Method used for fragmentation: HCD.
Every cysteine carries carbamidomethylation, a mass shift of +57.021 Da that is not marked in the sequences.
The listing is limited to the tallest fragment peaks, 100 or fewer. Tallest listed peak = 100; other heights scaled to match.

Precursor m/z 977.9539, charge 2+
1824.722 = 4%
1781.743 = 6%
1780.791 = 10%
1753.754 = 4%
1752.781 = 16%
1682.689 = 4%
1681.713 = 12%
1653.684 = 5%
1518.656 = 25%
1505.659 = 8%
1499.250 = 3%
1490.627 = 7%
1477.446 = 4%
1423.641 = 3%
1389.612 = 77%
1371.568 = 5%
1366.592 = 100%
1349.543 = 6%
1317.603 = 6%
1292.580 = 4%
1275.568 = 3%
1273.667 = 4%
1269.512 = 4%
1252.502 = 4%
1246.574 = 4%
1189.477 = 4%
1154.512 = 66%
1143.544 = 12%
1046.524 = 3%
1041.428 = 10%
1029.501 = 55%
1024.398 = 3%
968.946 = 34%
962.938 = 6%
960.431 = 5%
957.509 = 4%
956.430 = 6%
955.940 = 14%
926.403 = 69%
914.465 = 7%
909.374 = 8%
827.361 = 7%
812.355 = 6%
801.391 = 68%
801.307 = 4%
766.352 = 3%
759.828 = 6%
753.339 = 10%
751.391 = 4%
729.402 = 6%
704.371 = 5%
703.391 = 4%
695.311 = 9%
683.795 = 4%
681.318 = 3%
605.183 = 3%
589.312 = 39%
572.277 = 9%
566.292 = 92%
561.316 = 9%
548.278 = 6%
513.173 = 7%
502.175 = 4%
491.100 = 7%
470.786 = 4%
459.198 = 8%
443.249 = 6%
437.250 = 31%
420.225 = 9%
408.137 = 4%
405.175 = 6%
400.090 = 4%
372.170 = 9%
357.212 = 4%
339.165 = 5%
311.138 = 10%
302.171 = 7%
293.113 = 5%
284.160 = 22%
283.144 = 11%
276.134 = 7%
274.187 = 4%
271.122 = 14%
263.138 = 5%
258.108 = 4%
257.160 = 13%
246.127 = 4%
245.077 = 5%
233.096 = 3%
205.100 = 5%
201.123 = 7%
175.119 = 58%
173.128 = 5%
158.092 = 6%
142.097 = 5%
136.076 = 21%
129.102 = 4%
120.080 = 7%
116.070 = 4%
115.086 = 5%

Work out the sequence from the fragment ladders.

Precursor neutral mass is 1953.893 Da (m/z 977.9539, charge state 2+).

Start at 19.018 (water plus a proton) and follow the y series from the C-terminus:
y1 175.119: +156.101 = R
y2 274.187: +99.068 = V
y3 437.250: +163.063 = Y
y4 566.292: +129.042 = E
y5 681.318: +115.026 = D
y6 812.355: +131.037 = M
y7 926.403: +114.048 = N
y8 1041.428: +115.025 = D
y9 1154.512: +113.084 = L/I
y11 1366.592: +212.080 = a gap (could be D + P, in either order)
Step from the last y ion to MH+: 588.31 = residues not identified by this step

b ions: N-terminus first, starting mass one proton (1.007):
b2 201.123: +200.116 = a gap (could be L/I + S, or T + V, in either order)
b3 302.171: +101.048 = T
b5 589.312: +287.141 = a gap (could be M + R, or T + W, in either order)
b7 801.391: +212.079 = a gap (could be D + P, in either order)
b9 1029.501: +228.110 = a gap (could be D + L/I, or E + V, or M + P, in either order)
b10 1143.544: +114.043 = N
b12 1389.612: +246.068 = a gap (could be D + M, in either order)
b13 1518.656: +129.044 = E
b14 1681.713: +163.057 = Y
b15 1780.791: +99.078 = V
MH+ minus water minus the last b ion: 156.10 = R

Reading, N- to C-terminus: {200.116}T{287.141}{212.079}LDNMDEYVR (unresolved stretches are given as masses). Any L could be I.

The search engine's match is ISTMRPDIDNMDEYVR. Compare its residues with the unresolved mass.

IS accounts for the 200.116 gap (calc. 200.116).
MR accounts for the 287.141 gap (calc. 287.142).
PD accounts for the 212.079 gap (calc. 212.080).
Total: 1953.892 Da calculated, 1953.893 Da from the precursor.

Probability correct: 0.99
Ion assignments:
- 136.076: Y immonium
- 158.092: y1-NH3
- 173.128: a2
- 175.119: y1
- 201.123: b2
- 205.100: TM-CO internal
- 233.096: TM internal
- 245.077: DE internal
- 257.160: y2-NH3
- 263.138: YV internal
- 274.187: y2
- 284.160: b3-H2O
- 293.113: EY internal
- 302.171: b3
- 408.137: DEY internal
- 420.225: y3-NH3
- 437.250: y3
- 548.278: y4-H2O
- 561.316: a5
- 566.292: y4
- 572.277: b10(2+)
- 589.312: b5
- 681.318: y5
- 683.795: y11(2+)
- 695.311: b12(2+)
- 753.339: y12-NH3(2+)
- 759.828: b13(2+)
- 801.391: b7
- 812.355: y6
- 909.374: y7-NH3
- 926.403: y7
- 968.946: parent-H2O(2+)
- 1024.398: y8-NH3
- 1029.501: b9
- 1041.428: y8
- 1143.544: b10
- 1154.512: y9
- 1252.502: y10-NH3
- 1366.592: y11
- 1389.612: b12
- 1505.659: y12-NH3
- 1518.656: b13
- 1681.713: b14
- 1752.781: a15
- 1780.791: b15